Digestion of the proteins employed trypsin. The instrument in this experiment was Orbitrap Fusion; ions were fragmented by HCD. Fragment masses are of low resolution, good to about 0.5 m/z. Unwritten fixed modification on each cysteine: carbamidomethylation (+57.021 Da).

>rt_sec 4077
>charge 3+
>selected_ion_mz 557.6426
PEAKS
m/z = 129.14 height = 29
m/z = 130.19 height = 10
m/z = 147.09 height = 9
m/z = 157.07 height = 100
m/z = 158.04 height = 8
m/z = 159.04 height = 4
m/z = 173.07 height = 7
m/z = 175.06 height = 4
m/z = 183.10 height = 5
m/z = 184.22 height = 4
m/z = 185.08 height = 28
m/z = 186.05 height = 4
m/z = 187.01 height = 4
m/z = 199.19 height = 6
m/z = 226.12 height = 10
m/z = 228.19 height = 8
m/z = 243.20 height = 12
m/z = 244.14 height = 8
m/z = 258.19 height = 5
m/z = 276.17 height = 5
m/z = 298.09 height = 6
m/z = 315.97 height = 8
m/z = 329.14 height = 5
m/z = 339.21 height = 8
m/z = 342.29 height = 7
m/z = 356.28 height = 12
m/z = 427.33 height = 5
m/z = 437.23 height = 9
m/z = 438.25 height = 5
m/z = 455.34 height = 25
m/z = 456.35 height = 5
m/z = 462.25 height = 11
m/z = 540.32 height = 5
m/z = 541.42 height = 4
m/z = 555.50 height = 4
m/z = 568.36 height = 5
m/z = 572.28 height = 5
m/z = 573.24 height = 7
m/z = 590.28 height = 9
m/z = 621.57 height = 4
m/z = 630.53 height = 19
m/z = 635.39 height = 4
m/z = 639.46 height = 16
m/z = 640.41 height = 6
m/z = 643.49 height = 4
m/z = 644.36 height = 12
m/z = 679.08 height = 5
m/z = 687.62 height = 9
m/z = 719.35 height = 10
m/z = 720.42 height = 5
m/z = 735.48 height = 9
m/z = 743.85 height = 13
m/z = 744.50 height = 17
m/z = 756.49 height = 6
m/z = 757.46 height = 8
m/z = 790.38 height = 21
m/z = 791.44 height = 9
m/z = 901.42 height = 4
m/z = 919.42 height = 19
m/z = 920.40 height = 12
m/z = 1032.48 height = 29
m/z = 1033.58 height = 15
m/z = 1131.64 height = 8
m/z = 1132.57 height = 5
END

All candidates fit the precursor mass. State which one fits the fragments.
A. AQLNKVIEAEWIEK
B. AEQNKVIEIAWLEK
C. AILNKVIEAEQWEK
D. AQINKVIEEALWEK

Selected: C, AILNKVIEAEQWEK.

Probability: 99%
Annotated peaks: 157.07 is a2, 1032.48 is y8, 129.14 is y1-18, 185.08 is b2, 790.38 is y6, 919.42 is y7, 630.53 is y10(2+), 639.46 is b6, 1033.58 is y8 13C, 743.85 is y12(2+), 920.40 is y7 13C, 462.25 is y3, 719.35 is y5, 590.28 is y4, 147.09 is y1, 791.44 is y6 13C, 687.62 is y11(2+), 1131.64 is y9, 573.24 is y4-17, 640.41 is b6 13C, 298.09 is b3, 258.19 is y2-18, 540.32 is b5, 276.17 is y2, 720.42 is y5 13C, 572.28 is y4-18, 1132.57 is y9 13C, 901.42 is y7-18